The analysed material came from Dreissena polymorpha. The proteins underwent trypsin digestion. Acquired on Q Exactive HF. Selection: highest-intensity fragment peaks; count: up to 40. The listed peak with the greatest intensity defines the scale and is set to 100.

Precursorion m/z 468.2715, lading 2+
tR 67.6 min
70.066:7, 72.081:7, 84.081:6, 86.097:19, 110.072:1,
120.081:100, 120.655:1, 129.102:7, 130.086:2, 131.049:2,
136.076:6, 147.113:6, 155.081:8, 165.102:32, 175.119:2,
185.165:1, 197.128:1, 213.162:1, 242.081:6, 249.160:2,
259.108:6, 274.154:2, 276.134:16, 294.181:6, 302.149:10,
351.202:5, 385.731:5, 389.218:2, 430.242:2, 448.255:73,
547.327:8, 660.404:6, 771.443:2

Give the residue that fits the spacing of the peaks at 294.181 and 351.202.
With a residue mass of 57.021, glycine (G) matches the gap of 57.021.

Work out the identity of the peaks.
147.113 [y(1) +K] | 294.181 [y(2) +F] | 351.202 [y(3) +G] | 448.255 [y(4) +P] | 547.327 [y(5) +V] | 660.404 [y(6) +L] | 276.134 [b(2) +FQ] | 389.218 [b(3) +L] | 129.102 [y(1)-H2O] | 130.086 [y(1)-NH3] | 430.242 [y(4)-H2O] | 771.443 [y(7)-NH3] | 259.108 [b(2)-NH3] | 155.081 [internal PG] | 185.165 [internal LV-CO] | 197.128 [internal VP] | 213.162 [internal LV] | 302.149 [internal PGF] | 70.066 [imm. P] | 72.081 [imm. V] | 84.081 [imm. K-NH3] | 86.097 [imm. L/I] | 120.081 [imm. F]

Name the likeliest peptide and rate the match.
{"FQLVPGFK": "99%"}

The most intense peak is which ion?
The signal at m/z 120.081 is annotated imm. F: the immonium ion of phenylalanine.

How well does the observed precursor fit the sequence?
Calculated m/z: 468.2711; error: +0.9 ppm.

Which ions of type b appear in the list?
b2 and b3.

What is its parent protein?
Cytochrome P450 (DPMN_035140, A0A9D4M6Z3), residues 493 to 500.